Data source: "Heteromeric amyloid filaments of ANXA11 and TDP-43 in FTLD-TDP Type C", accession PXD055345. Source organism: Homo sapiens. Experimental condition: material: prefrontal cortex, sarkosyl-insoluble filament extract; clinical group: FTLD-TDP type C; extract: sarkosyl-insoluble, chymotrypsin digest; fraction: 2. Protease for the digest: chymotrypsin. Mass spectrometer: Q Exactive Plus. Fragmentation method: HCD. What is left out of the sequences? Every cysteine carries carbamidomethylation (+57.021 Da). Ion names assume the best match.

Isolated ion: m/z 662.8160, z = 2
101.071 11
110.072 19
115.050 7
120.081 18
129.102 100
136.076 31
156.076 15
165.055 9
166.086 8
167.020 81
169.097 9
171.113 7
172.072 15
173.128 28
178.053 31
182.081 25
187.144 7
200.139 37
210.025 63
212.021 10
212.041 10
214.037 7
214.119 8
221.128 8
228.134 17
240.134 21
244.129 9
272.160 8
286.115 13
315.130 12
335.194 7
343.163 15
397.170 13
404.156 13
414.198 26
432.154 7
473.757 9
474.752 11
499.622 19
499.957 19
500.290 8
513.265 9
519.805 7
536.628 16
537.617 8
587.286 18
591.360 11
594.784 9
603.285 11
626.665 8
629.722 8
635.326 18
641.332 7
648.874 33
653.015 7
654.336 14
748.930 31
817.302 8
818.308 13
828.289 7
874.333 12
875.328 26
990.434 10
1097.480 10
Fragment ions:
m/z 335.19: y3 +KST
m/z 1097.48: y9
m/z 228.13: b2 +NL
m/z 343.16: b3 +D
m/z 990.43: b8
m/z 603.29: b10++ +KS
m/z 594.78: b10-NH3++
m/z 200.14: a2
m/z 101.07: Imm-Q
Suggested sequence: NLDKMMEQKST
P(correct): 0.25
Lower-ranked matches: none close
Observed mass: 1323.617 Da